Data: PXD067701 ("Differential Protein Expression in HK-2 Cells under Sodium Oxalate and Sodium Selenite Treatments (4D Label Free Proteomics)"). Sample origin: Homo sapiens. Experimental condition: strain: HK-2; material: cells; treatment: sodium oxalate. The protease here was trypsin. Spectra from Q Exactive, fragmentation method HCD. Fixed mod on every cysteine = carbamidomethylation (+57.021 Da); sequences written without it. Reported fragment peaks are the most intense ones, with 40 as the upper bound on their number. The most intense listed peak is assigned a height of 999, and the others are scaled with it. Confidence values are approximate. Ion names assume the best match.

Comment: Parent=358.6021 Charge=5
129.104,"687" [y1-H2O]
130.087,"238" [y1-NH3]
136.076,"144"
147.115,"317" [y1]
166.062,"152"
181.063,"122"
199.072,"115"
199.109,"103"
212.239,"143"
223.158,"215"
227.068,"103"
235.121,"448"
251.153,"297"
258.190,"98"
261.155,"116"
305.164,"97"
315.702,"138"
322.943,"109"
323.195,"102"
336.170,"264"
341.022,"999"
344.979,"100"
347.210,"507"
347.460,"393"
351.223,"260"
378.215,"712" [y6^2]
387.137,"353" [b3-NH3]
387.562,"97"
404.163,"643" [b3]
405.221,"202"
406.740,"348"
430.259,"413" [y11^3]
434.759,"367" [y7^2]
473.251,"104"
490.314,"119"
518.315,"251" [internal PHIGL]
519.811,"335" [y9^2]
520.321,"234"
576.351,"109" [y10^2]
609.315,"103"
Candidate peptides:
#1 KCDPHIGLLHR(me2)GTEK (0.85)
Error: +15.4 ppm; Explained intensity: 42%; Bond coverage: 7 of 14